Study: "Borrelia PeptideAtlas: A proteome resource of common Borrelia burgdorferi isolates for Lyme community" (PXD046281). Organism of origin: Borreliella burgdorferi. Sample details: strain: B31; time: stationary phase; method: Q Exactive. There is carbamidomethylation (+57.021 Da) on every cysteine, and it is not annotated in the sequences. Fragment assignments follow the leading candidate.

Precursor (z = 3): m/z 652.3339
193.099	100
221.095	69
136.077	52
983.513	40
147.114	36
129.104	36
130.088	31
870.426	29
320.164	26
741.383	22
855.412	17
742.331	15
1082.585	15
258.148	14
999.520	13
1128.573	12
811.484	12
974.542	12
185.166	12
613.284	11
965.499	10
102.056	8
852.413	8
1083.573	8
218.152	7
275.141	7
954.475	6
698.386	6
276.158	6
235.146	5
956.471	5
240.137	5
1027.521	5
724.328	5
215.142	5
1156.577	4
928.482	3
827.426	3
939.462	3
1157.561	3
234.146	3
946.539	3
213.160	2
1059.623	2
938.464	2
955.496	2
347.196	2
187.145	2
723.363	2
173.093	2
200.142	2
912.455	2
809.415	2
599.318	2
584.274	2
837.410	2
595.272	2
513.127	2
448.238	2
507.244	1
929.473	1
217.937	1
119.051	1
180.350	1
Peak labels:
immonium E	102.056
y1-H2O	129.104
y1-NH3	130.088
y1	147.114
y2	234.146
b2	240.137
y10²⁺	599.318
y6	723.363
b6-NH3	741.383
y7-H2O	852.413
b7-H2O	855.412
y7	870.426
b8-H2O	954.475
y8-H2O	965.499
y8	983.513
y9	1082.585
y9 M+1	1083.573
Call: (pyro)-EKEKNFDVLFDLFNSK
Confidence: 99%
Other possibilities: none found
PTMs: cyclisation to pyroglutamate on the N-terminus
Mass error: -1.9 ppm
Explained intensity: 38%
Bonds covered: 8 of 15
Order not shown by the fragments: E1-K2, E3-F6, D11-N14